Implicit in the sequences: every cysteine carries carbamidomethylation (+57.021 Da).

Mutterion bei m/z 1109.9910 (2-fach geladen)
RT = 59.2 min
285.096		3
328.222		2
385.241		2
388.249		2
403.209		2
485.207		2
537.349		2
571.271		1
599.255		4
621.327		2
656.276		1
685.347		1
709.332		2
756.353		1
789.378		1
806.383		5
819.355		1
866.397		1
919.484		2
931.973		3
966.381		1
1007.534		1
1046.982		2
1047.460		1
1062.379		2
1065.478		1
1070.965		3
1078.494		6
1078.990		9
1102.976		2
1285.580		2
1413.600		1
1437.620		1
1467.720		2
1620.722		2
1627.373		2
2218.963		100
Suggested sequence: M[Oxidation]HSINGYM[Oxidation]YGNLPGLTMCK - 0.90
Chemical formula: C94H147N25O29S4
Calculated monoisotopic mass: 2217.9679 Da
Precursor mass error: -0.2 ppm
Bond coverage: 7 of 18
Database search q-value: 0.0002
Peak identities:
b5: 599.26
b6: 656.28
y6: 709.33
y7-NH3: 789.38
y7: 806.38
b7: 819.36
y8: 919.48
b8: 966.38
b12: 1413.60
y14: 1620.72
parent: 2218.96

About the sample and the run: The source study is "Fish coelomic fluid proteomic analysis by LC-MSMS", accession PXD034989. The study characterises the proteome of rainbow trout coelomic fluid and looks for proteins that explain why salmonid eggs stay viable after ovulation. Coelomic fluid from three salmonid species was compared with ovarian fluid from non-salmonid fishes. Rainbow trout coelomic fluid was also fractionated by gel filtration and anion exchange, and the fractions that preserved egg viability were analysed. Enzyme used for proteolysis: trypsin. Tandem mass spectra were obtained on timsTOF Pro.